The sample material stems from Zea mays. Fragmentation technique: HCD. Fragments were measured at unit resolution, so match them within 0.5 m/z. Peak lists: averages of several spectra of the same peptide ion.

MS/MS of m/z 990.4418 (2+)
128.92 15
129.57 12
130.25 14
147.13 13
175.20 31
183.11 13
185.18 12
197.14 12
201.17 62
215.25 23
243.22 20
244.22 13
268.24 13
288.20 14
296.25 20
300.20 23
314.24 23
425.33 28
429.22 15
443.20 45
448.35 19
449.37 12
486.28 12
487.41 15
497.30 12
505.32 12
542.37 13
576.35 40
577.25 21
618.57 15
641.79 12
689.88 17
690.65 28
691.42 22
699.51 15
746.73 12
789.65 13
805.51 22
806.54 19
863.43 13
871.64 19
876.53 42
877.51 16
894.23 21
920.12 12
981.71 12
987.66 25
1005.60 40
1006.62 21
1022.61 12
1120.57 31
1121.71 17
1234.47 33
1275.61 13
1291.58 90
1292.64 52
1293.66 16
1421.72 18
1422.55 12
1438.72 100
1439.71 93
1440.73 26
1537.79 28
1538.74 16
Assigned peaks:
175.20  y1
215.25  a2
243.22  b2
288.20  y2
296.25  b3-H2O
314.24  b3
425.33  b4-H2O
443.20  b4
448.35  y3
542.37  b5
576.35  y4
691.42  y5
805.51  y6
876.53  y7
877.51  y7 13C
981.71  precursor-H2O 2+
1005.60  y8
1006.62  y8 13C
1120.57  y9
1121.71  y9 13C
1234.47  y10
1291.58  y11
1292.64  y11 13C
1438.72  y12
1439.71  y12 13C
1537.79  y13
1538.74  y13 13C
Assignment: ELAEVFGNDEANDQC(cam)LR
Confidence in the match: very high, 99%
PTMs: carbamidomethylation on C15
Backbone bonds with an ion: 15 of 16
Residues the ladder does not order: E1-L2